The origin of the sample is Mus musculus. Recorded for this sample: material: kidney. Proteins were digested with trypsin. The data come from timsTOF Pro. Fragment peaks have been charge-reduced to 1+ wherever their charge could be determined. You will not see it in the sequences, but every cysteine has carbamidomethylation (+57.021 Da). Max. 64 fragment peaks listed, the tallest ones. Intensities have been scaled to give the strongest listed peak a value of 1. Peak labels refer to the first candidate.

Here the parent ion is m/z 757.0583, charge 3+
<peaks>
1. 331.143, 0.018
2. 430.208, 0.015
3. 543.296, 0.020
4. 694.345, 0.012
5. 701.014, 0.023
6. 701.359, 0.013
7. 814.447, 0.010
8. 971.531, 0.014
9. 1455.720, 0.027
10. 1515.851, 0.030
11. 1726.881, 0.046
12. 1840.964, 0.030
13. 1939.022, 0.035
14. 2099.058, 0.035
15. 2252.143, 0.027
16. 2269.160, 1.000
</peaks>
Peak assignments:
m/z 1455.72: y13
m/z 1726.88: y15
m/z 1939.02: y17
m/z 2099.06: y18
m/z 331.14: b3
m/z 430.21: b4
m/z 543.30: b5
m/z 814.45: b7
m/z 2269.16: precursor
Sequence: AVCVLK[hydroxyisobutyryl]GDGPVQGTIHFEQK (weak)